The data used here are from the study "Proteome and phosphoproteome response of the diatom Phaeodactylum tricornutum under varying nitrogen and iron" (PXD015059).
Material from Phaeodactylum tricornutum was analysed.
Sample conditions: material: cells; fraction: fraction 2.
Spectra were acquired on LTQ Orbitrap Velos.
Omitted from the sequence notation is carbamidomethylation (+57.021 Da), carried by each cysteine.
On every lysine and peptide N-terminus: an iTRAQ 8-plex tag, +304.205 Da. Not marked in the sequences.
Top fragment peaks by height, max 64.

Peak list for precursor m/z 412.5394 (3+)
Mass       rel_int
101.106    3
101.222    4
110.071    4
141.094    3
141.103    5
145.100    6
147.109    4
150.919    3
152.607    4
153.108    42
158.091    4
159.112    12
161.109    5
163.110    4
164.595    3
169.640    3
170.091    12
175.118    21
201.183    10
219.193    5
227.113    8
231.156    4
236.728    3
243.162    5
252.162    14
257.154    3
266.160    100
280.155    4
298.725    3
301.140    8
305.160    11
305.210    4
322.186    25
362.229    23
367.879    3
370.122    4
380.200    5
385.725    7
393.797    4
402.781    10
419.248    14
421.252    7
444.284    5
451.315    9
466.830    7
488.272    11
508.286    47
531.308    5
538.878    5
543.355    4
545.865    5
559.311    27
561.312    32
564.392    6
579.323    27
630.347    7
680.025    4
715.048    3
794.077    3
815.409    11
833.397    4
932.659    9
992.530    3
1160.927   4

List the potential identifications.
GGS(+79.97)AASVFR
Probability correct: 99%

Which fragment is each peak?
158.091 -> y1-NH3, 175.118 -> y1, 305.160 -> y2-NH3, 305.210 -> whole tag, 322.186 -> y2, 362.229 -> b1, 421.252 -> y3, 488.272 -> b3-H3PO4, 508.286 -> y4, 559.311 -> b4-H3PO4, 561.312 -> y5-H2O, 579.323 -> y5, 630.347 -> b5-H3PO4

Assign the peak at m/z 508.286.
At m/z 508.286 the ion is y4, which denotes the last 4 residues (SVFR), charge 1+.